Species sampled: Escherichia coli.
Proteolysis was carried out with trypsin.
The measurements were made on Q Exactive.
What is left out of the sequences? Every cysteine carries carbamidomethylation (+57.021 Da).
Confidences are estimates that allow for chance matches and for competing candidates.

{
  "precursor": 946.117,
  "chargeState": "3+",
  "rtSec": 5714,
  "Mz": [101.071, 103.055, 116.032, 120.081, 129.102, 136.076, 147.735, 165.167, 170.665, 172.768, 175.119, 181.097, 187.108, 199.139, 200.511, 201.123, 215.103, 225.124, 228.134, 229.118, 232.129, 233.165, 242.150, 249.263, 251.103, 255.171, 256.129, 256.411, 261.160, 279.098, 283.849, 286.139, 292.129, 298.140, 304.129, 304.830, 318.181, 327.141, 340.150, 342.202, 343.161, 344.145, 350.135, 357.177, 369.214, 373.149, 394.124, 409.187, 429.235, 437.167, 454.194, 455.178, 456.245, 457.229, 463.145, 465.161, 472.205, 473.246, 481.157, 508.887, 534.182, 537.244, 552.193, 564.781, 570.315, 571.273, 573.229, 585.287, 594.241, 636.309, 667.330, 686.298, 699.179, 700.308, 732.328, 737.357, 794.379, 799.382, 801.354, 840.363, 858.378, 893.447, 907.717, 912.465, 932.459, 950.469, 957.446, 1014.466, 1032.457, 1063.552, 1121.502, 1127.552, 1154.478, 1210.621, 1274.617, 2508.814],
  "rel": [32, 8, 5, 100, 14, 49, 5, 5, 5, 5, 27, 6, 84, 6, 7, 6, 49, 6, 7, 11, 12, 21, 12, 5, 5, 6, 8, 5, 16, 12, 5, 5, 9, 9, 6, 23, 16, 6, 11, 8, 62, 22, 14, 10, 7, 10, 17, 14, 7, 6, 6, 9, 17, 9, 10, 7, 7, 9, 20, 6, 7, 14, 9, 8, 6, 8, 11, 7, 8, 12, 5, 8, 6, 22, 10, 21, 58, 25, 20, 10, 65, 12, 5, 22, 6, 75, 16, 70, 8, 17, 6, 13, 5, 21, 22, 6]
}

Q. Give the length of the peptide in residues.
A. Length: 25 residues.

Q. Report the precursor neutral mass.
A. Using (m/z − 1.00728) × 3, the mass is 2835.329 Da.

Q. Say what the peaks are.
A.
y1 175.119
y3 409.187
y4 537.244
y5 700.308
y6 801.354
y7 858.378
y8 957.446
y9 1014.466
y10 1127.552
y11 1274.617
b2 215.103
b3 343.161
b4 456.245
b5 571.273
b6 686.298
b7 799.382
b8 912.465
y4-CH4SO 473.246
y5-CH4SO 636.309
y6-CH4SO 737.357
y7-CH4SO 794.379
y7-H2O 840.363
y8-CH4SO 893.447
y9-CH4SO 950.469
y10-CH4SO 1063.552
y11-CH4SO 1210.621
a2 187.108
internal LS 201.123
internal VQ 228.134
internal LD 229.118
internal FL-CO 233.165
internal QL 242.150
internal DY-CO 251.103
internal FL 261.160
internal DY 279.098
internal DAV 286.139
internal YQ 292.129
internal AVF 318.181
internal DLL 342.202
internal LDD 344.145
internal YDA 350.135
internal QLD 357.177
internal DYD 394.124
internal DLLS 429.235
internal LDDL 457.229
internal DYDA 465.161
internal QLDD 472.205
internal SDYD 481.157
Q immonium 101.071
F immonium 120.081
Y immonium 136.076

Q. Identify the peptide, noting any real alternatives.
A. DVQLDDLLSDYDAVFLGVGTYQSM[+15.9949]R
ID confidence: very high
Also possible: none